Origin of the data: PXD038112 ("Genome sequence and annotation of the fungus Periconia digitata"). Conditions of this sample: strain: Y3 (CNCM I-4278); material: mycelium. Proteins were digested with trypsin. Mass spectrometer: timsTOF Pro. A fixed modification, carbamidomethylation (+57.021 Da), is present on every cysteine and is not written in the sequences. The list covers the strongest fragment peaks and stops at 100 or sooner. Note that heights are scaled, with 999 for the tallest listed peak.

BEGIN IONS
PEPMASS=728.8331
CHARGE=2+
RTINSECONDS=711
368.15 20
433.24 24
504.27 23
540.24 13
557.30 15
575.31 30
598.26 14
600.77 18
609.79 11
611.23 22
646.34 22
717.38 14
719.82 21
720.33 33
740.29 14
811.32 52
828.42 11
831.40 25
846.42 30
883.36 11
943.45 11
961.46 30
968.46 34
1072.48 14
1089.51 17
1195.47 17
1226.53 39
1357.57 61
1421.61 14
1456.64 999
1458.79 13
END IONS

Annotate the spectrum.
433.24 = y4+; 504.27 = y5+; 575.31 = y6+; 646.34 = y7+; 717.38 = y8+; 846.42 = y9+; 961.46 = y10+; 1089.51 = y11+; 368.15 = b3+; 611.23 = b5+; 740.29 = b6+; 811.32 = b7+; 557.30 = y6-H2O+; 828.42 = y9-H2O+; 943.45 = y10-H2O+; 1072.48 = y11-NH3+; 600.77 = y12-NH3++; 719.82 = precursor-H2O++; 720.33 = precursor-NH3++

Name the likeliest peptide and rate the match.
[Gln->pyro-Glu]-QQQQDEAAAAATNK (near certain, 99%)

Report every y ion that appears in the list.
y4, y5, y6, y7, y8, y9, y10 and y11.

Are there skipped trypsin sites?
No site was missed.

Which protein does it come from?
NEDD8-conjugating enzyme UBC12 (PDIGIT_LOCUS3282, A0A9W4XFS0), residues 97 to 110.